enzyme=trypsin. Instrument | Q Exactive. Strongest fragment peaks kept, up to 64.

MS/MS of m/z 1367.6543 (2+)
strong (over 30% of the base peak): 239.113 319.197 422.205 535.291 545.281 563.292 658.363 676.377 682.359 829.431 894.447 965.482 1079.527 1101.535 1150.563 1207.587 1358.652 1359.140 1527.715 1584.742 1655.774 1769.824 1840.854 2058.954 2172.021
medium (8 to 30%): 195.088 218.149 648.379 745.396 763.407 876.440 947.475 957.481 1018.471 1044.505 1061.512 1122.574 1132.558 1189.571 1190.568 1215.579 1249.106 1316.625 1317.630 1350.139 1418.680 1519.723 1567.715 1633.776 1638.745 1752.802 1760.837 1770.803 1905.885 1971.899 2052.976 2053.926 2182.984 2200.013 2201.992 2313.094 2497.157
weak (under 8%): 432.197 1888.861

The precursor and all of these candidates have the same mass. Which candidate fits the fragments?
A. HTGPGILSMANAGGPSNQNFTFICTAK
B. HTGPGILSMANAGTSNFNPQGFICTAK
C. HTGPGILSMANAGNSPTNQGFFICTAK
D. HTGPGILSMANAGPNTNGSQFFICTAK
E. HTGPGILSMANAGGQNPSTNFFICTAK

D = HTGPGILSMANAGPNTNGSQFFICTAK. How many b and y ions does each candidate match? 26 for A, 26 for B, 27 for C, 34 for D and 28 for E.

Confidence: 0.99
Peak annotations: {"1150.563": "b12", "422.205": "y4", "1584.742": "y15", "535.291": "y5", "1359.140": "parent-NH3^2", "682.359": "y6", "1207.587": "b13", "1079.527": "b11", "676.377": "b7", "965.482": "b10", "1527.715": "y14", "563.292": "b6", "1655.774": "y16", "1101.535": "y10", "829.431": "y7", "239.113": "b2", "2058.954": "y20", "1840.854": "y18", "1769.824": "y17", "319.197": "y3", "545.281": "b6-H2O", "2172.021": "y21", "894.447": "b9", "658.363": "b7-H2O", "1358.652": "parent-H2O^2", "876.440": "b9-H2O", "1633.776": "b17", "1132.558": "b12-H2O", "1215.579": "y11", "218.149": "y2", "1418.680": "b15", "763.407": "b8", "745.396": "b8-H2O", "648.379": "a7", "1519.723": "b16", "1905.885": "b20", "1190.568": "b13-NH3", "1317.630": "y12 isotope", "1316.625": "y12", "947.475": "b10-H2O", "957.481": "y8", "1567.715": "y15-NH3", "1018.471": "b21-NH3^2", "2200.013": "b22", "1971.899": "y19", "1189.571": "b13-H2O", "1752.802": "y17-NH3", "1638.745": "y16-NH3", "2313.094": "b23", "1122.574": "a12", "1061.512": "b11-H2O", "1044.505": "y9", "2182.984": "b22-NH3", "432.197": "b5-H2O", "1888.861": "b20-NH3"}